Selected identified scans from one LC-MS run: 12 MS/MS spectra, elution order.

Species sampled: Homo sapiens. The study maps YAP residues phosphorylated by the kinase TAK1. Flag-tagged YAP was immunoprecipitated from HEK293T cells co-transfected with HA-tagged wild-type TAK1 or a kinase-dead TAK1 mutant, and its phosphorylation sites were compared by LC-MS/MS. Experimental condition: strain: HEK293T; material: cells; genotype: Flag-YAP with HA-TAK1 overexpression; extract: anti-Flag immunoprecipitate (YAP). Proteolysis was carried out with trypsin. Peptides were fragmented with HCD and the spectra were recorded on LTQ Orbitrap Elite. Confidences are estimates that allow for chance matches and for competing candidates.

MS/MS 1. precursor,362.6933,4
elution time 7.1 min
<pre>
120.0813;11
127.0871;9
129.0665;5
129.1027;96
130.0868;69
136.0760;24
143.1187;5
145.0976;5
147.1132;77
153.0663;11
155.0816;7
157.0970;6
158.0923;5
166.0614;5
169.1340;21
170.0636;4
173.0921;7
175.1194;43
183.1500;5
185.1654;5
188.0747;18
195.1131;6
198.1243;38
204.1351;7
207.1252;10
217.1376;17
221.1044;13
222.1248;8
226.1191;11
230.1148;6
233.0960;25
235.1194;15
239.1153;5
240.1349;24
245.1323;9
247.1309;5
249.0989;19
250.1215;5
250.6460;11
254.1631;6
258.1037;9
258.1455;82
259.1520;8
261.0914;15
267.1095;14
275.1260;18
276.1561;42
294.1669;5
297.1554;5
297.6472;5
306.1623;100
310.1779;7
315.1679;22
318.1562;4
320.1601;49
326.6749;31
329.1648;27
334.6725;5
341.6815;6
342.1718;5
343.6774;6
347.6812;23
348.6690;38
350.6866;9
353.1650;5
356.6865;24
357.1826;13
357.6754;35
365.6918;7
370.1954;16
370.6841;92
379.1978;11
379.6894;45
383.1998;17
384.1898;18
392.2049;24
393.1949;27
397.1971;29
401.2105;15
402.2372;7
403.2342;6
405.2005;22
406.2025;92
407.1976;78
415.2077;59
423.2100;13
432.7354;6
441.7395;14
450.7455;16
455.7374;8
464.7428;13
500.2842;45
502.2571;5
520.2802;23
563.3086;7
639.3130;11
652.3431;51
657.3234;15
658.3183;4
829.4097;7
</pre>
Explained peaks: y1 +K 147.11 | y2 +E 276.16 | y3 +M 407.20 | y4 +L 520.28 | y5++ +V 310.18 | b2 +EH 267.11 | b3 +R 423.21 | b5 +PH 657.32 | b5++ 329.16 | b6++ +T 379.69 | b7 +A 829.41 | b7++ 415.21 | b8++ +V 464.74 | y1-H2O 129.10 | y1-NH3 130.09 | y2-H2O 258.15 | b2-H2O 249.10 | b3-H2O 405.20 | b4-H2O 502.26 | b5-H2O 639.31 | b5-H2O++ 320.16 | b6-H2O++ 370.68 | b7-H2O++ 406.20 | b8-H2O++ 455.74 | a2 239.12 | internal TA-CO 145.10 | internal TA-H2O 155.08 | internal TA 173.09 | internal PH-CO 207.13 | internal LM-CO 217.14 | internal ME-CO 233.10 | internal PH 235.12 | internal LM 245.13 | internal RP 254.16 | internal ME 261.09 | internal HR 294.17
Top hit: EHRPHTAVLMEK - near certain
Bond coverage: 9 of 11
Organism: Homo sapiens

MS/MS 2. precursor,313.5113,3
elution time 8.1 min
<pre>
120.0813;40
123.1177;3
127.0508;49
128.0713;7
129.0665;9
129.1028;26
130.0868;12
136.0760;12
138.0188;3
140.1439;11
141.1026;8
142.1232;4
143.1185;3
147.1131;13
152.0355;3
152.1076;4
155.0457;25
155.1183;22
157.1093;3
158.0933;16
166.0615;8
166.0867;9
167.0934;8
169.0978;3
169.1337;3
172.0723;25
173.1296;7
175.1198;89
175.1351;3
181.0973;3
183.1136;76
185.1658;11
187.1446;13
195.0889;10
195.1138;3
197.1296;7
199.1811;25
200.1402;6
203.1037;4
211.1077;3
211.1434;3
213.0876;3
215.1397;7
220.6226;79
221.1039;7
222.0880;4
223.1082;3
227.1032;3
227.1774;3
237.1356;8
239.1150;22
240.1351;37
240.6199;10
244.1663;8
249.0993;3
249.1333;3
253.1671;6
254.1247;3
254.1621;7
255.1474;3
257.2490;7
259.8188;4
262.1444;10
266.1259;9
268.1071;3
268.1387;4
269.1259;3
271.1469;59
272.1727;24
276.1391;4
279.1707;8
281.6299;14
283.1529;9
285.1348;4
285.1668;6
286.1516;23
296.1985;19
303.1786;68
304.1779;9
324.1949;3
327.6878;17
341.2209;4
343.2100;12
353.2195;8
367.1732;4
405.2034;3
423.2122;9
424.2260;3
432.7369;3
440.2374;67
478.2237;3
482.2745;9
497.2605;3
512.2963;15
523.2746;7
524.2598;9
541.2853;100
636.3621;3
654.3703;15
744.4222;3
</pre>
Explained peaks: y1 +R 175.12 | y2 +Q 303.18 | y3 +H 440.24 | y3++ 220.62 | y4 +T 541.29 | y4++ 271.15 | y5 +L 654.37 | y5++ 327.69 | b2 +GN 172.07 | y1-H2O 157.11 | y1-NH3 158.09 | y2-H2O 285.17 | y2-NH3 286.15 | y3-NH3 423.21 | y4-H2O 523.27 | y4-NH3 524.26 | y4-H2O++ 262.14 | y5-H2O 636.36 | y7-NH3++ 432.74 | b2-NH3 155.05 | internal LT-CO 187.14 | internal LT-H2O 197.13 | internal LL-CO 199.18 | internal LT 215.14 | internal TH-H2O 221.10 | internal LL 227.18 | internal TH 239.12 | internal HQ 266.13 | internal NLL 341.22 | internal THQ 367.17
Top hit: GNLLTHQR - near certain
Bond coverage: 6 of 7
Organism: Homo sapiens

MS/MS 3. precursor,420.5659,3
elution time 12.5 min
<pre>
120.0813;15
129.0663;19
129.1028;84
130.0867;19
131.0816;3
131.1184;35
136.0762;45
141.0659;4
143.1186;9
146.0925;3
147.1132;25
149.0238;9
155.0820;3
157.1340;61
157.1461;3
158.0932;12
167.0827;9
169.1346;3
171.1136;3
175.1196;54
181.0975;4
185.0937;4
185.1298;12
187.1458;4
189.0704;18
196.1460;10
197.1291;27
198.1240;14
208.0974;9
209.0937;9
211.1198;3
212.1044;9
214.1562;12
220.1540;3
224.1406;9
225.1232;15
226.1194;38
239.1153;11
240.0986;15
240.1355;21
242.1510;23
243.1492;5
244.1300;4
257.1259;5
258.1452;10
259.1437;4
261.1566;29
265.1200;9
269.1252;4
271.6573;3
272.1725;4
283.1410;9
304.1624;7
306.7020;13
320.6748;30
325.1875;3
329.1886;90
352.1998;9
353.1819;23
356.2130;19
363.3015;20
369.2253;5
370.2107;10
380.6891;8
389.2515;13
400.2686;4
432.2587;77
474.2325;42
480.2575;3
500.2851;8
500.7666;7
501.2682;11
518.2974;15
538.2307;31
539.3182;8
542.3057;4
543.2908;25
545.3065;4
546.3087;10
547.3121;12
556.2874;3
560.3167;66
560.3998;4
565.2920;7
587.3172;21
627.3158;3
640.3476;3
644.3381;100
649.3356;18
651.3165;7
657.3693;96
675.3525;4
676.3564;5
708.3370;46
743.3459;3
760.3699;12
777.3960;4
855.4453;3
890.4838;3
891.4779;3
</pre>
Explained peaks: y1 +R 175.12 | y7 777.40 | y8 +L 890.48 | b2 +GA 129.07 | b3 +L 242.15 | b4 +Q 370.21 | y1-NH3 158.09 | y7-NH3 760.37 | y7-NH3++ 380.69 | y9-H2O++ 500.77 | b3-H2O 224.14 | b4-H2O 352.20 | b4-NH3 353.18 | a3 214.16
Top hit: GALQLGM[Oxidation]VDIAR - very likely
Bond coverage: 5 of 11
Organism: Homo sapiens

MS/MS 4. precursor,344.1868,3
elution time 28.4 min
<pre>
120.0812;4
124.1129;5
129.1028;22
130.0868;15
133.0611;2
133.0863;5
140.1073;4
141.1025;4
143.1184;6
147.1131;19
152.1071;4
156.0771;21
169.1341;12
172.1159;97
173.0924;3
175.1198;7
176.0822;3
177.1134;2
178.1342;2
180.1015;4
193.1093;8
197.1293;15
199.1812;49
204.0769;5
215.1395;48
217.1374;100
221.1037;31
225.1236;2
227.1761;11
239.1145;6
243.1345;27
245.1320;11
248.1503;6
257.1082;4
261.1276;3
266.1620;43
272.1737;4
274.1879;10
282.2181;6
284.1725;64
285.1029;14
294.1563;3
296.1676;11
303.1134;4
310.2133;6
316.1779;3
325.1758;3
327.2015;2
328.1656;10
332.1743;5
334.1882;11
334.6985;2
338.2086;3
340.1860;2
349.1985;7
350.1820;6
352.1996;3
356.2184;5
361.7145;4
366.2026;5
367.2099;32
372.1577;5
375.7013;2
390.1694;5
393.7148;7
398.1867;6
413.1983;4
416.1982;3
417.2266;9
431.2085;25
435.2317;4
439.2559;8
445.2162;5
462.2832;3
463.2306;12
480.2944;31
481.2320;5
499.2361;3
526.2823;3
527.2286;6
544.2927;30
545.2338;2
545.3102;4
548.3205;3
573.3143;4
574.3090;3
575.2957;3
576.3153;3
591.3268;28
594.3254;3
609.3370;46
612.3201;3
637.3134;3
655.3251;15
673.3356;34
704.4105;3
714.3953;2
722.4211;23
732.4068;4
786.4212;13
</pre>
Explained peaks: y1 +K 147.11 | y2 +H 284.17 | y3 +M[Oxidation] 431.21 | y4 +I 544.29 | y5 +E 673.34 | y6 +L 786.42 | y6++ 393.71 | b2 +MI 245.13 | y1-H2O 129.10 | y1-NH3 130.09 | y2-H2O 266.16 | y3-CH4SO 367.21 | y3-H2O 413.20 | y4-CH4SO 480.29 | y4-H2O 526.28 | y5-CH4SO 609.34 | y5-H2O 655.33 | y5-H2O++ 328.17 | y6-CH4SO 722.42 | y6-CH4SO++ 361.71 | a2 217.14 | internal ILE-H2O 338.21 | internal ILE 356.22 | internal EIM[Oxidation]-H2O 372.16 | internal EIM[Oxidation] 390.17 | internal IM[Oxidation]H 398.19 | internal EIM[Oxidation]H 527.23
Top hit: MILEIM[Oxidation]HK - near certain
Bond coverage: 6 of 7
Organism: Homo sapiens

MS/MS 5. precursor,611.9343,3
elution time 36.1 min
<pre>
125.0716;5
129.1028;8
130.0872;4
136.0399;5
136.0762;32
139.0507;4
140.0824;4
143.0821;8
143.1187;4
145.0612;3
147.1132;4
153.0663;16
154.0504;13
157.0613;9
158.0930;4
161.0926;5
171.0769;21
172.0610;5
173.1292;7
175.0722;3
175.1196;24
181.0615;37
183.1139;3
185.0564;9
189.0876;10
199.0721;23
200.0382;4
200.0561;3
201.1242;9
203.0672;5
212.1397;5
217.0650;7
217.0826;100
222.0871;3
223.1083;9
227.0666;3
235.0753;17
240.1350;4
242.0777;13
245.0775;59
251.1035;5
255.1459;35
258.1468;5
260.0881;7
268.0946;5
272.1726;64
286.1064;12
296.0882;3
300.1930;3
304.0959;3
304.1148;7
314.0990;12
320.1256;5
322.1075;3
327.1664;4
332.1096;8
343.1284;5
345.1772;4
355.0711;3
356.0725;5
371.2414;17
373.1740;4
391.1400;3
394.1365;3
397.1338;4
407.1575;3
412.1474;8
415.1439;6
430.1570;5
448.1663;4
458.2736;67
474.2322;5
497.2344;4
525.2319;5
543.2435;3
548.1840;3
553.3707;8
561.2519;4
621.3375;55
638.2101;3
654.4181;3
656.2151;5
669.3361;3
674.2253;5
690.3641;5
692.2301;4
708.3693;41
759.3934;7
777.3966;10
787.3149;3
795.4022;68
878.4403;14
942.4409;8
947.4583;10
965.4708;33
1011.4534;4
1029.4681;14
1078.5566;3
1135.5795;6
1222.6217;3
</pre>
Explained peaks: y1 +R 175.12 | y2 +P 272.17 | y3 +V 371.24 | y4 +S 458.27 | y5 +Y 621.34 | y6 +S 708.37 | y7 +S 795.40 | y8 +M[Oxidation] 942.44 | y9 +S 1029.47 | b2 +DE 245.08 | b3 +S 332.11 | b5 +TD 548.18 | y1-NH3 158.09 | y2-NH3 255.15 | y6-H2O 690.36 | y7-H2O 777.40 | y8-CH4SO 878.44 | y9-CH4SO 965.47 | y9-H2O 1011.45 | y10-CH4SO 1078.56 | y11-CH4SO 1135.58 | b2-H2O 227.07 | b3-H2O 314.10 | b4-H2O 415.14 | b7-H2O 674.23 | b8-H2O 787.31 | a2 217.08 | a3 304.11 | internal SG 145.06 | internal SS-H2O 157.06 | internal ST-CO 161.09 | internal ST-H2O 171.08 | internal LS-CO 173.13 | internal SS 175.07 | internal LS-H2O 183.11 | internal DS-H2O 185.06 | internal ST 189.09 | internal LS 201.12 | internal DS 203.07 | internal SM[Oxidation]-H2O 217.07 | internal SY-CO 223.11 | internal SM[Oxidation] 235.08 | internal SGL-H2O 240.14 | internal DSG-H2O 242.08 | internal SY 251.10 | internal SGL 258.15 | internal DSG 260.09 | internal SM[Oxidation]S-H2O 304.10 | internal SM[Oxidation]S 322.11 | internal SGLS 345.18 | internal DSGL 373.17 | imm. Y 136.08
Top hit: DESTDSGLSM[Oxidation]SSYSVPR - near certain
Bond coverage: 12 of 16
Organism: Homo sapiens

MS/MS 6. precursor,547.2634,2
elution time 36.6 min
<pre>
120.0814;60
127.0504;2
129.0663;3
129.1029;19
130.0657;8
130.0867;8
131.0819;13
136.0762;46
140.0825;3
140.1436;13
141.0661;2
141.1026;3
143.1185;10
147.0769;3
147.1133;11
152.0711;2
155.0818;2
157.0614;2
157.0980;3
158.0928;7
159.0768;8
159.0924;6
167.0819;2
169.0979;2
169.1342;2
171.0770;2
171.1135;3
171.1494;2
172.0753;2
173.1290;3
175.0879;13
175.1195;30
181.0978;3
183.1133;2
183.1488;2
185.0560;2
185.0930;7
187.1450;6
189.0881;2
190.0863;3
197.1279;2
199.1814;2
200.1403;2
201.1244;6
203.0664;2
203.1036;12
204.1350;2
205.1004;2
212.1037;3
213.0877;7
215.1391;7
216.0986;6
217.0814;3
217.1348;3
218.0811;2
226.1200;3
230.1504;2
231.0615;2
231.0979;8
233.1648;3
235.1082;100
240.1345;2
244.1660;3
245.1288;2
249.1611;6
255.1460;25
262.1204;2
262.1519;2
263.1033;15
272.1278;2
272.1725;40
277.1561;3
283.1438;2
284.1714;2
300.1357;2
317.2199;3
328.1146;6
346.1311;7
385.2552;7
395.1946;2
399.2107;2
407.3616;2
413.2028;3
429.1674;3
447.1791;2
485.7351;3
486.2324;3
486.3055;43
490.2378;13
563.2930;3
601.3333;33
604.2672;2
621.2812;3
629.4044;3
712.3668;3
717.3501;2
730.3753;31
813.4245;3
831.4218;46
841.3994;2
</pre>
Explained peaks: y1 +R 175.12 | y2 +P 272.17 | y3 +I 385.26 | y4 +T 486.31 | y5 +D 601.33 | y6 +E 730.38 | y7 +T 831.42 | b2 +DF 263.10 | y1-NH3 158.09 | y2-NH3 255.15 | y6-H2O 712.37 | a2 235.11 | internal TI-CO 187.15 | internal DT-CO 189.09 | internal TI-H2O 197.13 | internal TE-CO 203.10 | internal TE-H2O 213.09 | internal TI 215.14 | internal DT 217.08 | internal TE 231.10 | imm. F 120.08
Top hit: DFTEDTIPR - near certain
Bond coverage: 7 of 8
Organism: Homo sapiens

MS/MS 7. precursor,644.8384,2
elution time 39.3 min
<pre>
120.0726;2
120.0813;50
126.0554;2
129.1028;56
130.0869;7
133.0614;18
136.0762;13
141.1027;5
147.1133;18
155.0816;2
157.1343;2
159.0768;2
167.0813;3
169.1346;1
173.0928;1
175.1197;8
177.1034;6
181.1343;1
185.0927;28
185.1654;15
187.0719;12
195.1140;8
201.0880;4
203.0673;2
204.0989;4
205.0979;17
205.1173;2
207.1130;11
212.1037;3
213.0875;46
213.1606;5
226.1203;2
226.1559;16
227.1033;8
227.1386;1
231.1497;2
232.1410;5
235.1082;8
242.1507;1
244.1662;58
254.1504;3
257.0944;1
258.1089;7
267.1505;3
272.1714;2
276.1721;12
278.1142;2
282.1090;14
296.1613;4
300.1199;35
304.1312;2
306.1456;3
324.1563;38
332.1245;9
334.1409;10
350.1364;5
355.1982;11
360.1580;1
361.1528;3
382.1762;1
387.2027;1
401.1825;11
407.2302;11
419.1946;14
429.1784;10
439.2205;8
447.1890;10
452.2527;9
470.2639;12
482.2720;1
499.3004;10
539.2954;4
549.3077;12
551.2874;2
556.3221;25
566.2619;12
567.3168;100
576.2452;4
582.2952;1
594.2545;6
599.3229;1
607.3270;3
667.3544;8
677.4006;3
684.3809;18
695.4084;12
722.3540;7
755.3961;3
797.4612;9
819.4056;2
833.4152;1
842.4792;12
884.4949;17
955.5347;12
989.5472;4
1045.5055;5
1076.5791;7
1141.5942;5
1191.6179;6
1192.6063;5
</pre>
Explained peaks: y1 +R 175.12 | y2 +G 232.14 | y5 +PGL 499.30 | y6 +G 556.32 | y7 +Q 684.38 | y8 +L 797.46 | y9 +S 884.49 | y10 +A 955.53 | y12 +GE 1141.59 | b2 +FG 205.10 | b3 +E 334.14 | y5-NH3 482.27 | y6-NH3 539.30 | y7-NH3 667.35 | a2 177.10 | a3 306.15 | internal GPG 212.10 | internal GEA 258.11 | imm. F 120.08
Top hit: FGEASLQGPGLGR - near certain
Bond coverage: 10 of 12
Organism: Homo sapiens

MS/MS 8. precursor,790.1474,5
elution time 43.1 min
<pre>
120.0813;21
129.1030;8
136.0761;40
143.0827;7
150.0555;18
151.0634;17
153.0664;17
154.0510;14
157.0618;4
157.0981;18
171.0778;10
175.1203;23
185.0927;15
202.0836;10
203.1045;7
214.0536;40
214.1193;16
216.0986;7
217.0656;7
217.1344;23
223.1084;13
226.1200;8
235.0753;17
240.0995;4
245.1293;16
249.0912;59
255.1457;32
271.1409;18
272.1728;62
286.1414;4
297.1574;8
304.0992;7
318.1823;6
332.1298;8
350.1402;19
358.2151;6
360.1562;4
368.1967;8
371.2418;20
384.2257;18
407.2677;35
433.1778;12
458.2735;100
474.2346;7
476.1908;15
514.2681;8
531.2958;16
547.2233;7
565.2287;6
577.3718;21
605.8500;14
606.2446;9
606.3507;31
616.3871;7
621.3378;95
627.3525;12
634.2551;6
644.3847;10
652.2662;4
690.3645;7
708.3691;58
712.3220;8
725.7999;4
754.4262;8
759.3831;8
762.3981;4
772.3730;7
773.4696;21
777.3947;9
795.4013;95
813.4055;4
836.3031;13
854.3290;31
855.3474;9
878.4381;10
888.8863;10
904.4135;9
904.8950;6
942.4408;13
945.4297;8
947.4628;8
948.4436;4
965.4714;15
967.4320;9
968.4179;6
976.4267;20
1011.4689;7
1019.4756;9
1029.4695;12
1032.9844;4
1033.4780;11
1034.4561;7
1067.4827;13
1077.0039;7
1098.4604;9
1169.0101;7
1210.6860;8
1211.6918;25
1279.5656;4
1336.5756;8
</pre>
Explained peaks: y1 +R 175.12 | y2 +P 272.17 | y3 +V 371.24 | y4 +S 458.27 | y5 +Y 621.34 | y6 +S 708.37 | y7 +S 795.40 | y8 +M[Oxidation] 942.44 | y9 +S 1029.47 | b2 +TM[Oxidation] 249.09 | b3 +T 350.14 | b5 +TN 565.23 | b6 +S 652.27 | b8 +SD 854.33 | y2-NH3 255.15 | y6-H2O 690.36 | y7-H2O 777.39 | y8-CH4SO 878.44 | y9-CH4SO 965.47 | y9-H2O 1011.47 | b2-CH4SO 185.09 | b3-CH4SO 286.14 | b3-H2O 332.13 | b4-H2O 433.18 | b5-H2O 547.22 | b6-H2O 634.26 | b8-H2O 836.30 | internal NS 202.08 | internal TT 203.10 | internal TN 216.10 | internal SM[Oxidation]-H2O 217.07 | internal PF-CO 217.13 | internal SM[Oxidation] 235.08 | internal PF 245.13 | internal PFL 358.22 | internal DPF 360.16 | imm. F 120.08 | imm. Y 136.08
Top hit: TM[Oxidation]TTNSSDPFLNSGTYHSRDESTDSGLSM[Oxidation]SSYSVPR - very likely
Bond coverage: 14 of 35
Organism: Homo sapiens

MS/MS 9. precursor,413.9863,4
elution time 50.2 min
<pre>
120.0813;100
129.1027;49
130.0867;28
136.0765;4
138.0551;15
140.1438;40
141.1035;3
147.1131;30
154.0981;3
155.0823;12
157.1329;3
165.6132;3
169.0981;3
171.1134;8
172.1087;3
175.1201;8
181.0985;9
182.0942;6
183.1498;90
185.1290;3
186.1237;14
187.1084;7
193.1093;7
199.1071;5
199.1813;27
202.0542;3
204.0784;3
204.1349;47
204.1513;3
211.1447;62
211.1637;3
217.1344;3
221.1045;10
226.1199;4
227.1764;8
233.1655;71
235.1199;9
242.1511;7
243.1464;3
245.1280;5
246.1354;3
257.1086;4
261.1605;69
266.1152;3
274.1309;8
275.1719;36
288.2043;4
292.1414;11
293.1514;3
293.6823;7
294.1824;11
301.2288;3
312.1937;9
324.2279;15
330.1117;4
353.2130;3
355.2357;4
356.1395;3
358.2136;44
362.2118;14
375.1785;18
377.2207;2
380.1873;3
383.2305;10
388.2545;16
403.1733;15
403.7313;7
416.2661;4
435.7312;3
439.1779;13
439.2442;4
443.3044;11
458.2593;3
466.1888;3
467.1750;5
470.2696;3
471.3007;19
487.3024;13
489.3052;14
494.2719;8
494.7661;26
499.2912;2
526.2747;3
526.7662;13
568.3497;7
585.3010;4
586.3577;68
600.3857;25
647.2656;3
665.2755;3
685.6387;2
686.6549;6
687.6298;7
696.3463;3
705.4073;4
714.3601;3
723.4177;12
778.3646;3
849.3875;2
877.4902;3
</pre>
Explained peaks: y1 +K 147.11 | y2 +G 204.13 | y3 +A 275.17 | y4 +L 388.25 | y5 +T 489.31 | y6 +P 586.36 | y6++ 293.68 | y7 +H 723.42 | y7++ 362.21 | y8++ +M[Oxidation] 435.73 | b2 +LF 261.16 | b3 +P 358.21 | b4 +L 471.30 | y1-H2O 129.10 | y1-NH3 130.09 | y2-H2O 186.12 | y2-NH3 187.11 | y6-H2O 568.35 | y7-H2O 705.41 | y8-CH4SO++ 403.73 | y9-CH4SO 877.49 | y10-H2O++ 526.27 | y10-NH3++ 526.77 | a2 233.17 | a4 443.30 | internal LA-CO 157.13 | internal PT-CO 171.11 | internal PT-H2O 181.10 | internal PL-CO 183.15 | internal LA 185.13 | internal PT 199.11 | internal LI-CO 199.18 | internal PL 211.14 | internal FP-CO 217.13 | internal LI 227.18 | internal HP 235.12 | internal IQ 242.15 | internal FP 245.13 | internal PTL-H2O 294.18 | internal PTL 312.19 | internal PLI 324.23 | internal LIQ 355.24 | internal AM[Oxidation]H 356.14 | internal PTLA 383.23 | imm. F 120.08
Top hit: LFPLIQAM[Oxidation]HPTLAGK - near certain
Bond coverage: 11 of 14

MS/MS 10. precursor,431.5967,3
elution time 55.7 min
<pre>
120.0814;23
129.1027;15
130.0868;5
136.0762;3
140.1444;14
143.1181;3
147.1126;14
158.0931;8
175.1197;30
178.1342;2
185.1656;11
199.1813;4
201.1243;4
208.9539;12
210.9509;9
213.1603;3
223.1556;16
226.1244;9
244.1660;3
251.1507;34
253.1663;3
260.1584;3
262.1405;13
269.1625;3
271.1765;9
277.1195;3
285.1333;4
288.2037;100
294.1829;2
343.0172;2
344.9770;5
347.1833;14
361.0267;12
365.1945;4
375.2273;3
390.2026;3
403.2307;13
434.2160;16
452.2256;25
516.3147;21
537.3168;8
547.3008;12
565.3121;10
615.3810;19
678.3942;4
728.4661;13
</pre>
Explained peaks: y1 +R 175.12 | y2 +L 288.20 | y3 +D 403.23 | y4 +L 516.31 | y5 +V 615.38 | y6 +L 728.47 | b2 +HL 251.15 | b3 +N 365.19 | b4 +S 452.23 | b5 +I 565.31 | b6 +L 678.39 | y1-NH3 158.09 | y2-NH3 271.18 | b3-H2O 347.18 | b4-H2O 434.22 | b5-H2O 547.30 | a2 223.16 | a5 537.32 | internal LV-CO 185.17 | internal SI 201.12 | internal LV 213.16
Top hit: HLNSILVLDLR - near certain
Bond coverage: 9 of 10
Organism: Homo sapiens

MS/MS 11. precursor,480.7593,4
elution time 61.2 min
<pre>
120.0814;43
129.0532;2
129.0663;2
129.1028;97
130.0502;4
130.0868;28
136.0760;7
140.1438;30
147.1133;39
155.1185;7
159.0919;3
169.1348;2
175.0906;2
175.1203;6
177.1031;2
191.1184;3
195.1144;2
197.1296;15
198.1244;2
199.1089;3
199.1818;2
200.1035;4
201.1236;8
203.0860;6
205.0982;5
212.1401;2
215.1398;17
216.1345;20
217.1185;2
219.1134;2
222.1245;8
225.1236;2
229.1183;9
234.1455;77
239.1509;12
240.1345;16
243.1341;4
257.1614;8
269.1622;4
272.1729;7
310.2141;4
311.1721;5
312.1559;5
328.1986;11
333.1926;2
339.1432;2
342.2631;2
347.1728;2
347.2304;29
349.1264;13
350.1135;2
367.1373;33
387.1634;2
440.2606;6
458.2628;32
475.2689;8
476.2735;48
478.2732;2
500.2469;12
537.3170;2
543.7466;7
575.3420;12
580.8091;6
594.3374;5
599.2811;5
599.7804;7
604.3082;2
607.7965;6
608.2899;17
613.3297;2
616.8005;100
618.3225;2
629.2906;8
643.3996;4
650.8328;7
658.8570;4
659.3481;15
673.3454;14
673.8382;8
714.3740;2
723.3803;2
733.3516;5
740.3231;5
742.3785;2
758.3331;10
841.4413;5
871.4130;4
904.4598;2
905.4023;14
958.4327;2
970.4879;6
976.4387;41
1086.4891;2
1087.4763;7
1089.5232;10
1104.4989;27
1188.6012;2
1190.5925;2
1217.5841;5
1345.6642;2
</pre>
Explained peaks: y1 +K 147.11 | y2 +S 234.15 | y3 +L 347.23 | y4 +E 476.27 | y5 +V 575.34 | y10++ 594.34 | y11++ +E 658.86 | y12++ +E 723.38 | b2 +KQ 257.16 | b3 +A 328.20 | b4 +F 475.27 | b5 +E 604.31 | b6 +E 733.35 | b10++ 616.80 | b11++ +L 673.35 | y1-H2O 129.10 | y1-NH3 130.09 | y2-H2O 216.13 | y2-NH3 217.12 | y4-H2O 458.26 | b2-H2O 239.15 | b2-NH3 240.13 | b3-NH3 311.17 | b10-H2O++ 607.80 | b10-NH3++ 608.29 | internal AF-CO 191.12 | internal QA 200.10 | internal LS 201.12 | internal EL-CO 215.14 | internal AF 219.11 | internal EL-H2O 225.12 | internal DL 229.12 | internal EL 243.13 | internal QAF 347.17 | internal RDD 387.16 | internal LRDD 500.25 | imm. F 120.08
Top hit: KQAFEELRDDLVELSK - near certain
Bond coverage: 11 of 15
Organism: Homo sapiens

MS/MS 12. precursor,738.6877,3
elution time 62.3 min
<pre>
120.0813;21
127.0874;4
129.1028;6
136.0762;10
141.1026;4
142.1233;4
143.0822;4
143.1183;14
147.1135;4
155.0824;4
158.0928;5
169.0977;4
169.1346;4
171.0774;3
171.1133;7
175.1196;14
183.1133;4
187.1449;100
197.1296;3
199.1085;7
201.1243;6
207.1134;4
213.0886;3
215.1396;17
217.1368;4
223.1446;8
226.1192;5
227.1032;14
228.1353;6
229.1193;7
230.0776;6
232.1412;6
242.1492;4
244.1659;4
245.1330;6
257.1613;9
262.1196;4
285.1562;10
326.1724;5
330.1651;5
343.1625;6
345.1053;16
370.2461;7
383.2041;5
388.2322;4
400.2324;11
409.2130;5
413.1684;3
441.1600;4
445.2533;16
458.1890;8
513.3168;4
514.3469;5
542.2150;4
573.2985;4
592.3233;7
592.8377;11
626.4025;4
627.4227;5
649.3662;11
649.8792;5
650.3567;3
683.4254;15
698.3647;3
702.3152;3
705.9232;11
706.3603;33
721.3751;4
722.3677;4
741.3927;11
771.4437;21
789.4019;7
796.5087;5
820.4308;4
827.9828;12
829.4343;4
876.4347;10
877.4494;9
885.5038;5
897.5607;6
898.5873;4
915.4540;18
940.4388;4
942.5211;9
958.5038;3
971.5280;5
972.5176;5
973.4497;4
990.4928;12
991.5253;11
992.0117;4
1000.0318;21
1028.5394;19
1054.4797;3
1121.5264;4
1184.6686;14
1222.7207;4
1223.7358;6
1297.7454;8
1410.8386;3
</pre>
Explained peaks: y1 +R 175.12 | y2 +G 232.14 | y4 +GV 388.23 | y5 +G 445.25 | y6 +F 592.32 | y8 +GG 706.36 | y10 +SM[Oxidation] 940.44 | y11 +N 1054.48 | b2 +IG 171.11 | b3 +G 228.14 | b4 +G 285.16 | b11 958.50 | y1-NH3 158.09 | y9-CH4SO 789.40 | y10-CH4SO 876.43 | y12-CH4SO 1121.53 | b9-H2O 698.36 | a2 143.12 | a4 257.16 | imm. F 120.08
Top hit: IGGGIGFGGLEAMNSM[Oxidation]GGFGGVGR - near certain
Bond coverage: 12 of 23
Organism: Homo sapiens